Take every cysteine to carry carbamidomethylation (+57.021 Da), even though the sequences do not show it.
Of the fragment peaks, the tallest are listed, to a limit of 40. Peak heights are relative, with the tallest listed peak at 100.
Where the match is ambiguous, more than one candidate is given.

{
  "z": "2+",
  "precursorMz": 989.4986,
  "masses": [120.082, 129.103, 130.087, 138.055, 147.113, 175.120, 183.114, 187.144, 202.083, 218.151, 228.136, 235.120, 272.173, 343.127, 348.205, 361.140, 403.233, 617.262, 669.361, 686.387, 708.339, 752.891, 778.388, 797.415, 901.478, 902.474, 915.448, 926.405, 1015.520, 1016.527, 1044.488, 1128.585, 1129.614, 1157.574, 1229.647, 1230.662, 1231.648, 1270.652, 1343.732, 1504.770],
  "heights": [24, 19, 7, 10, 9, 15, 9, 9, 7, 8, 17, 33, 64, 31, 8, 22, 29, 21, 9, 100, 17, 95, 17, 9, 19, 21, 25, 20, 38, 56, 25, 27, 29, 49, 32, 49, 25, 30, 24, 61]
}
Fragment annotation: y1 = 175.120, y7 = 778.388, y8 = 915.448, y9 = 1044.488, y10 = 1157.574, y11 = 1270.652, y13 = 1504.770, y13++ = 752.891, b4 = 361.140, b7 = 708.339, b4-H2O = 343.127, internal IPH = 348.205
Best match: DSTGIPHILEHSVLCGSR - 90%
Modifications: only the fixed ones
Chemical formula: C83H136N26O28S
Precursor mass error: +4.5 ppm
Matched intensity: 35%
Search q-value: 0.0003
Order not fixed by the main ion series: D1-G4, P6-H7, S12-S17

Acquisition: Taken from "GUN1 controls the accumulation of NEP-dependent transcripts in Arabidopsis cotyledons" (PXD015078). Species: Arabidopsis thaliana. Conditions of this sample: strain: Col-0; genotype: wild type; material: seedlings (cotyledons); treatment: none (no lincomycin); time: 6 days after sowing; extract: soluble protein fraction. Digestion protease: trypsin. Data were collected on Q Exactive.